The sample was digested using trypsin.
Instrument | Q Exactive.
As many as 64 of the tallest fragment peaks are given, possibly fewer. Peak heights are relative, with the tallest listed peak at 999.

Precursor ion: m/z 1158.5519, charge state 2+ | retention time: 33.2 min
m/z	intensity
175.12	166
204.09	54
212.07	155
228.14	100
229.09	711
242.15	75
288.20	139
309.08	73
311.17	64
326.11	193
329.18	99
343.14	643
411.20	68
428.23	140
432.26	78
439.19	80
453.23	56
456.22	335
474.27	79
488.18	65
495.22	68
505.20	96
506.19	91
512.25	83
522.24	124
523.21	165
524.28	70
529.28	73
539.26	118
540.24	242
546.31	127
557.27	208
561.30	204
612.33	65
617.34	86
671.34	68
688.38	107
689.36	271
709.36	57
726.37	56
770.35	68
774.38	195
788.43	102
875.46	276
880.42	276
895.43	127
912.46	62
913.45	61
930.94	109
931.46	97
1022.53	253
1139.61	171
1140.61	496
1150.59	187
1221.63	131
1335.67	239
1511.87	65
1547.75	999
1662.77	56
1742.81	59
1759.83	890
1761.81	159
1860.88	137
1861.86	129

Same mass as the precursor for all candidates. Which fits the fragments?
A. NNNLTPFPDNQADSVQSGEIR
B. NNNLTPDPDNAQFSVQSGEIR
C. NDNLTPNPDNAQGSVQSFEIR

NNNLTPDPDNAQFSVQSGEIR, labeled B. The b and y ion matches total 16 for A, 22 for B and 8 for C.

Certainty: very high
Ion assignments: y1 +R (175.12), y2 +I (288.20), y4 +GE (474.27), y5 +S (561.30), y6 +Q (689.36), y7 +V (788.43), y8 +S (875.46), y9 +F (1022.53), y10 +Q (1150.59), y11 +A (1221.63), y12 +N (1335.67), y14 +PD (1547.75), y14^2 (774.38), y15 +D (1662.77), y16 +P (1759.83), y16^2 (880.42), y17 +T (1860.88), y17^2 (930.94), b2 +NN (229.09), b3 +N (343.14), b4 +L (456.22), b5 +T (557.27), y16-NH3 (1742.81), b2-NH3 (212.07), b3-NH3 (326.11), b4-NH3 (439.19), b5-NH3 (540.24), a4 (428.23), int(NL) (228.14), int(NLT-H2O) (311.17), int(NLT) (329.18)